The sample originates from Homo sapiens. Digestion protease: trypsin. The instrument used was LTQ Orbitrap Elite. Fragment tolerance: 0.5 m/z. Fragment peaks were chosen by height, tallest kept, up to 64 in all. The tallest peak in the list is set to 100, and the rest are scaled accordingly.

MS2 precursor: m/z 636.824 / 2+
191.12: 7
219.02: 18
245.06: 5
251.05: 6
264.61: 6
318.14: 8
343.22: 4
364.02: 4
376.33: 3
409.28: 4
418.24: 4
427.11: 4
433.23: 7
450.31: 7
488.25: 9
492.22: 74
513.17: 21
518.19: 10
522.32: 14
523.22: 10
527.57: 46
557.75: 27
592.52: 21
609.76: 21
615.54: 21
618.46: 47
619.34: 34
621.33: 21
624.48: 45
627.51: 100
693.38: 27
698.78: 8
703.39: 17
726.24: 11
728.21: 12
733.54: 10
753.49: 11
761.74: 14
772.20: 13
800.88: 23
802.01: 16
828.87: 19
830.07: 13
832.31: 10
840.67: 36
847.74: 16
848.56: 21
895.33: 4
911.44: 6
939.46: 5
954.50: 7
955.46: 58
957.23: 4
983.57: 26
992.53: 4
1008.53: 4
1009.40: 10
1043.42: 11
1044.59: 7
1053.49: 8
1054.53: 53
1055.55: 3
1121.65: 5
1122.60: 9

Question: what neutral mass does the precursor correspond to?
The expression (m/z − 1.00728) × 2 evaluates to 1271.633 Da.

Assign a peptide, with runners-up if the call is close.
- AFVDFNEGEIK(+4) (99%)

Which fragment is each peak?
191.12 → a2
219.02 → b2
318.14 → b3
376.33 → y3-NH3
450.31 → y4
527.57 → y9^2+
627.51 → prec-H2O^2+
693.38 → y6
840.67 → y7
955.46 → y8
992.53 → b9-NH3
1009.40 → b9
1054.53 → y9
1055.55 → y9 iso1
1122.60 → b10

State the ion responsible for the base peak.
The m/z 627.51 peak is prec-H2O^2+, meaning the whole peptide after loss of water.

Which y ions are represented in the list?
y4, y6, y7, y8 and y9.

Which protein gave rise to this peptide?
Inositol polyphosphate 5-phosphatase OCRL (OCRL, Q01968), residues 462 to 472.